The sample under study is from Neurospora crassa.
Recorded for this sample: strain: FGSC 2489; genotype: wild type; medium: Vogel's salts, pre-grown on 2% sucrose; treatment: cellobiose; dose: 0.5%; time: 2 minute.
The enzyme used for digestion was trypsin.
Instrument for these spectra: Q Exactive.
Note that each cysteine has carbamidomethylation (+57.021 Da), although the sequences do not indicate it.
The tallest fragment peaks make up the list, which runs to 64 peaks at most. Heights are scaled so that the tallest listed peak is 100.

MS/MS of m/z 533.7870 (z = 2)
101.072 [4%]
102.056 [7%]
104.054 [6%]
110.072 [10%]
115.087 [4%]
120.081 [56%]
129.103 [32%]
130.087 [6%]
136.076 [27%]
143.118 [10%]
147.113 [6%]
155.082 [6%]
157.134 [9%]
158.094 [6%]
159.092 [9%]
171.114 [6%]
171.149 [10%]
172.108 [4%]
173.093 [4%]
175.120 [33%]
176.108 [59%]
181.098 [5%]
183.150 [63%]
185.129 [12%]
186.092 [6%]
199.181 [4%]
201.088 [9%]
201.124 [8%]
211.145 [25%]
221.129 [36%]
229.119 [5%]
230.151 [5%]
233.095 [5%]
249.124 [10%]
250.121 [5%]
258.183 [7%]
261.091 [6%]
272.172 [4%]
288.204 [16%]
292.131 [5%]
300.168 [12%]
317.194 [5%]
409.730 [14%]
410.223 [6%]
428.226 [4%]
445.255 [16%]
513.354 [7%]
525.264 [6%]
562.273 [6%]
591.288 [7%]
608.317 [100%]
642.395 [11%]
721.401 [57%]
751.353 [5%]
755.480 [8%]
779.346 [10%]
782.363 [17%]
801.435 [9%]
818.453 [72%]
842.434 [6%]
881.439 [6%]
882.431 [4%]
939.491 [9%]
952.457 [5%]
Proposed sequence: FTPLYQQR[+14.0157] (prob. 40%); other (prob. 60%)
Fragment ions:
101.072	Q immonium
120.081	F immonium
136.076	Y immonium
172.108	y1-NH3
183.150	PL-CO internal
211.145	PL internal
221.129	a2
249.124	b2
292.131	YQ internal
300.168	y2-NH3
317.194	y2
409.730	y6 2+
428.226	y3-NH3
445.255	y3
591.288	y4-NH3
608.317	y4
721.401	y5
801.435	y6-NH3
818.453	y6